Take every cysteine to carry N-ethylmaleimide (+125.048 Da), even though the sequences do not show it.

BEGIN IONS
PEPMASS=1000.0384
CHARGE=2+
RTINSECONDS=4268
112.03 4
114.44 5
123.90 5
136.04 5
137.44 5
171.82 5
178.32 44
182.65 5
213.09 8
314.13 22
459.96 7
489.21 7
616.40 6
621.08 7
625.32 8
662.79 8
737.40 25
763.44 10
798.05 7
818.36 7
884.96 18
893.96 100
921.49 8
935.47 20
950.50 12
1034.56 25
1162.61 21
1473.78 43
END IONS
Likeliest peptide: VLPDTPTLQVGDVVTTTSR (prob. 90%)
PTMs: none | Matched intensity: 68% | Cleavages seen: 7 of 18 | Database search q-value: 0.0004 | Observed mass: 1998.062 Da
Fragment assignments: 763.44 y(7), 935.47 y(9) +GD, 1034.56 y(10) +V, 1162.61 y(11) +Q, 1473.78 y(14) +PTL, 737.40 y(14)^2, 893.96 y(17)^2 +PDT, 950.50 y(18)^2 +L, 884.96 y(17)-H2O^2, 213.09 internal-PD, 314.13 internal-PDT

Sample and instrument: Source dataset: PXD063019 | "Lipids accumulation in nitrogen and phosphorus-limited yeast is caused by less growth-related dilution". The study covers Yarrowia lipolytica and Rhodotorula toruloides. The peptides result from digestion with trypsin. Ions fragmented via HCD.